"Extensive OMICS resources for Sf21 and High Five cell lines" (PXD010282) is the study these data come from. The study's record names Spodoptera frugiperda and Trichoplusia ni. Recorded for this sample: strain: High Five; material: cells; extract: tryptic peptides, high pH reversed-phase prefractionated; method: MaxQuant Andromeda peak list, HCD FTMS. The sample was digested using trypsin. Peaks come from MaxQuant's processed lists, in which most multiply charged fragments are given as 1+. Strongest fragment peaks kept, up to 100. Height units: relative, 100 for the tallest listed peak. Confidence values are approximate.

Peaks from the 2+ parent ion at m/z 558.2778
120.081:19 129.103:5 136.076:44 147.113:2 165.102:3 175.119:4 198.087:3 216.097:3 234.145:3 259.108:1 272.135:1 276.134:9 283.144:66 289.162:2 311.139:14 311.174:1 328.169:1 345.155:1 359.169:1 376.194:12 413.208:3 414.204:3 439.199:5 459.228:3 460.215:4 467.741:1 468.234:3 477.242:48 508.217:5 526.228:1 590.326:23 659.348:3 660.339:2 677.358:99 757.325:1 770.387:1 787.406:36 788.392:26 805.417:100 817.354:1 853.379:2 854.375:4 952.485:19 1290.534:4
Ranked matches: {"YFQSITSNR": "confident"}
Calculated mass: 1114.5407 Da
Mass error: +0.3 ppm
Share of listed intensity explained: 93%
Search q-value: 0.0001
Species: Trichoplusia ni
Stretches of unproven order: none
What each peak is: {"Imm-F": 120.08, "Imm-Y": 136.08, "y(1)": 175.12, "int(QS-H2O)": 198.09, "int(QS)": 216.10, "y(2)-NH3": 272.14, "int(FQ)": 276.13, "a(2)": 283.14, "y(2)": 289.16, "b(2)": 311.14, "y(3)-NH3": 359.17, "y(3)": 376.19, "b(3)": 439.20, "y(4)-H2O": 459.23, "y(4)-NH3": 460.22, "y(8)-H2O++": 467.74, "y(8)-NH3++": 468.23, "y(4)": 477.24, "b(4)-H2O": 508.22, "b(4)": 526.23, "y(5)": 590.33, "y(6)-H2O": 659.35, "y(6)": 677.36, "y(7)-H2O": 787.41, "y(7)-NH3": 788.39, "y(7)": 805.42, "y(8)": 952.49}